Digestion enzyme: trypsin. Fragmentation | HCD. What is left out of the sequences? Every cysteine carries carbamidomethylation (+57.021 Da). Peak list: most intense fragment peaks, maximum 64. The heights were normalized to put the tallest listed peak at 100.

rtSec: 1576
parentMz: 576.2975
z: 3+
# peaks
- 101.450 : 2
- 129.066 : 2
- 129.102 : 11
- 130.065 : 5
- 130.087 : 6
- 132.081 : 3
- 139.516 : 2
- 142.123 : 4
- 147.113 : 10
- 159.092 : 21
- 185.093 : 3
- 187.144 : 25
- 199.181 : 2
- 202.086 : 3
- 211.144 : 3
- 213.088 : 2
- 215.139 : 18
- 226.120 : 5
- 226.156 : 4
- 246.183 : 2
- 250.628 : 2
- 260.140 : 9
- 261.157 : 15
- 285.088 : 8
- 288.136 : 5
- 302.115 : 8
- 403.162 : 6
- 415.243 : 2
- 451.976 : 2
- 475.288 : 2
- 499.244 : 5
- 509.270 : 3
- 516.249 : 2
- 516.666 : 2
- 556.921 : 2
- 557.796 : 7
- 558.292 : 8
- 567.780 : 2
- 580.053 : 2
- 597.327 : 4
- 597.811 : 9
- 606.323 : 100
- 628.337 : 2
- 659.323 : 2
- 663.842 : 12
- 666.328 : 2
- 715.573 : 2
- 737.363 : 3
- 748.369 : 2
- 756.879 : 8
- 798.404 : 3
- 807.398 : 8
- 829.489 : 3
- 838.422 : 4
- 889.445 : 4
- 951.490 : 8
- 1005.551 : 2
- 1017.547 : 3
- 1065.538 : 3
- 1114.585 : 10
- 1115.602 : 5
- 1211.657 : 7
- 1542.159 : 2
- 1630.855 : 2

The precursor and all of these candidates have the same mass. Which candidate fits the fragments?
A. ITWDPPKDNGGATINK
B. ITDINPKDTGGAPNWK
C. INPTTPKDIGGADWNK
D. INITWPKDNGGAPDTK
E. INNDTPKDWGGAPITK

The answer is A. Totals of matched b and y ions: 13 for A, 4 for B, 3 for C, 3 for D and 2 for E.

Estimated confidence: high, 99%
Fragment ions:
GA internal: 129.066
y1-H2O: 129.102
y1-NH3: 130.087
y1: 147.113
imm. W: 159.092
DP-CO internal: 185.093
a2: 187.144
DP internal: 213.088
b2: 215.139
PK internal: 226.156
TW-CO internal: 260.140
y2: 261.157
TW internal: 288.136
WD internal: 302.115
TWD internal: 403.162
y4: 475.288
y10^2: 509.270
b4: 516.249
y11^2: 557.796
y12-NH3^2: 597.811
y12^2: 606.323
y13^2: 663.842
y14-NH3^2: 748.369
y14^2: 756.879
y15-H2O^2: 798.404
y15^2: 807.398
y9: 889.445
y11: 1114.585